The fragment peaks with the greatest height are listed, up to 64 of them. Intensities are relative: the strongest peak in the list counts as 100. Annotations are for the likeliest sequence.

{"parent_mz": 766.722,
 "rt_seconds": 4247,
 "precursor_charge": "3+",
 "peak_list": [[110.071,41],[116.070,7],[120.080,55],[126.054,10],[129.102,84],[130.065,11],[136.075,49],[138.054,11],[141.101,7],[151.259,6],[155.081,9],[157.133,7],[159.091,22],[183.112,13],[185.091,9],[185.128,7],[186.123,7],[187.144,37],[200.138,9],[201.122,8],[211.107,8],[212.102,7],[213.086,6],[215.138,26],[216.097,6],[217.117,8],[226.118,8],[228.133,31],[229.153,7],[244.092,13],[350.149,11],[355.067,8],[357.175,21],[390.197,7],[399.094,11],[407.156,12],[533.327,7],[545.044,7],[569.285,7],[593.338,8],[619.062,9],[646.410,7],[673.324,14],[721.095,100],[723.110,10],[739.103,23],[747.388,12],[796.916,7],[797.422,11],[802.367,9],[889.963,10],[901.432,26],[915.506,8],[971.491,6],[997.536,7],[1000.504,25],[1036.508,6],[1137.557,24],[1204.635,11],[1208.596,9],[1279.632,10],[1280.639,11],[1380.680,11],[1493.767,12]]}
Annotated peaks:
m/z 217.12: y2
m/z 673.32: y6
m/z 802.37: y7
m/z 901.43: y8
m/z 1000.50: y9
m/z 1137.56: y10
m/z 569.29: y10++
m/z 1208.60: y11
m/z 1279.63: y12
m/z 1380.68: y13
m/z 1493.77: y14
m/z 747.39: y14++
m/z 796.92: y15++
m/z 889.96: y16++
m/z 971.49: y17++
m/z 228.13: b2
m/z 357.18: b3
m/z 211.11: b2-NH3
m/z 1280.64: b11-H2O
m/z 200.14: a2
m/z 407.16: int(NEY)
m/z 110.07: immonium H
m/z 136.08: immonium Y
m/z 159.09: immonium W
m/z 797.42: y15++ isotope
Candidate: INEYWVLTAAHVVEGNREPT
Match confidence: confident
Theoretical neutral mass: 2297.1440 Da; Explained intensity: 40%; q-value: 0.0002; Residues the ladder does not order: I1-N2, G15-E18, P19-T20

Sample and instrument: The biological source of the sample is Homo sapiens. Sample details: material: tumor tissue; clinical group: clear cell renal cell carcinoma; extract: HLA class II peptides (Tü39 and L243 immunoprecipitation). The spectra come from peptides that were not subjected to protease digestion. Instrument: LTQ Orbitrap (fragmentation by HCD).